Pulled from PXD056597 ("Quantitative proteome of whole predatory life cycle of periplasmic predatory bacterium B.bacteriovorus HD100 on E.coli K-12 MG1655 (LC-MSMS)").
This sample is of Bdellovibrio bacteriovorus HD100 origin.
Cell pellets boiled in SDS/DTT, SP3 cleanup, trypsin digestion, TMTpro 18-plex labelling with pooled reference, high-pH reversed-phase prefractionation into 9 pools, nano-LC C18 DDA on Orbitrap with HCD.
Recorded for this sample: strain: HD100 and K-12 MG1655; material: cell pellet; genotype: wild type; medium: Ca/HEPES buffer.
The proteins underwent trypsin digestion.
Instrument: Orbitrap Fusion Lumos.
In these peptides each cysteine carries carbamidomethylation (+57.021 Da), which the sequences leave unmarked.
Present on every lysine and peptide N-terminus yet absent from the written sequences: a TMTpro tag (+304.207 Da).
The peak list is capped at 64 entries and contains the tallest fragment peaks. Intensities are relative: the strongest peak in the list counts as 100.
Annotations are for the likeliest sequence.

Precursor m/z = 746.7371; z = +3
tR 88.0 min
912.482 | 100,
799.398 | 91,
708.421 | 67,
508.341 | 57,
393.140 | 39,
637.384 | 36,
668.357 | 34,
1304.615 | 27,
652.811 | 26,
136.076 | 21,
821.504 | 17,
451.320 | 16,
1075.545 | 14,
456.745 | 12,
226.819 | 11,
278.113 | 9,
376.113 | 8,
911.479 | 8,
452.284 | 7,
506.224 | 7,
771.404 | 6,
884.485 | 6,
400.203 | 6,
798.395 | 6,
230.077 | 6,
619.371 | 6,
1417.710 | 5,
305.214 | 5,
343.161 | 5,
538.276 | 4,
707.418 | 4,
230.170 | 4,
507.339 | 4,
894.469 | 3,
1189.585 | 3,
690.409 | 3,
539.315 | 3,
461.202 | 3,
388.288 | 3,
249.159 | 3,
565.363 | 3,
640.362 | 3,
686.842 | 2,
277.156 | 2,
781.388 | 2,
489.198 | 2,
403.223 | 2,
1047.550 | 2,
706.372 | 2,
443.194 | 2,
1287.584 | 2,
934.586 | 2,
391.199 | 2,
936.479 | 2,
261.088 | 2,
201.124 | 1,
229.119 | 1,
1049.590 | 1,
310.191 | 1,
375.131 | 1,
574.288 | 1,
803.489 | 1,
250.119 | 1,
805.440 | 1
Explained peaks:
ion	m/z
y(1)	451.32
y(2)	508.34
y(3)	637.38
y(4)	708.42
y(5)	821.50
y(6)	934.59
b(1)	452.28
b(2)	539.32
b(3)	668.36
b(4)	799.40
b(5)	912.48
b(6)	1075.55
b(7)	1189.59
b(8)	1304.62
b(9)	1417.71
y(3)-H2O	619.37
y(3)-H2O²⁺	310.19
y(4)-H2O	690.41
y(5)-H2O	803.49
b(4)-H2O	781.39
b(5)-H2O	894.47
b(8)-NH3	1287.58
a(3)	640.36
a(4)	771.40
a(5)	884.49
a(6)	1047.55
DL-CO internal	201.12
DL internal	229.12
ND internal	230.08
IY-CO internal	249.16
YN-CO internal	250.12
EM internal	261.09
IY internal	277.16
YN internal	278.11
NDL internal	343.16
IYN internal	391.20
YND internal	393.14
IYND internal	506.22
imm. Y	136.08
cleaved tag	305.21
Match: FSEMIYNDLIAEGK [firm]
PTMs: only the fixed ones
Calculated monoisotopic mass: 2237.1899 Da
Backbone bonds with an ion: 13 of 13
Protein match: Outer membrane protein assembly factor BamA (Bd1493, Q6MMX9)
Residues: 686-699